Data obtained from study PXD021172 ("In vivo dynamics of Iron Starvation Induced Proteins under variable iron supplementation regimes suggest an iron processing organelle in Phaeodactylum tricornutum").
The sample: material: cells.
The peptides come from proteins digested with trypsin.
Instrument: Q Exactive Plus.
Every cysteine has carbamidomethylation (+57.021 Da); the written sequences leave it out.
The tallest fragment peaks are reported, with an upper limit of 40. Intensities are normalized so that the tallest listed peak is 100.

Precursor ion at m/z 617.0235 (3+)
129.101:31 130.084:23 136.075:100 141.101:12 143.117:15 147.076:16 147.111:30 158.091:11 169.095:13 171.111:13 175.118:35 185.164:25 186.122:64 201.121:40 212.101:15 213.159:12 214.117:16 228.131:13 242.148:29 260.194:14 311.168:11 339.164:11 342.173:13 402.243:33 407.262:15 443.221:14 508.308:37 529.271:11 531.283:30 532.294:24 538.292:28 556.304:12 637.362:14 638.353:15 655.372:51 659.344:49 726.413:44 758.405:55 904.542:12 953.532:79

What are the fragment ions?
147.11 -> y1 +K, 260.19 -> y2 +L, 407.26 -> y3 +F, 508.31 -> y4 +T, 726.41 -> y6 +AF, 214.12 -> b2 +NV, 342.17 -> b3 +Q, 443.22 -> b4 +T, 556.30 -> b5 +L, 655.37 -> b6 +V, 953.53 -> b9 +LQG, 129.10 -> y1-H2O, 130.08 -> y1-NH3, 532.29 -> y10-H2O^2+, 538.29 -> b5-H2O, 637.36 -> b6-H2O, 186.12 -> a2, 143.12 -> internal GL-CO, 171.11 -> internal GL, 185.16 -> internal LV-CO, 213.16 -> internal LV, 228.13 -> internal VQ, 242.15 -> internal LQ

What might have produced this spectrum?
NVQTLVLQGGLAFTFLK 99%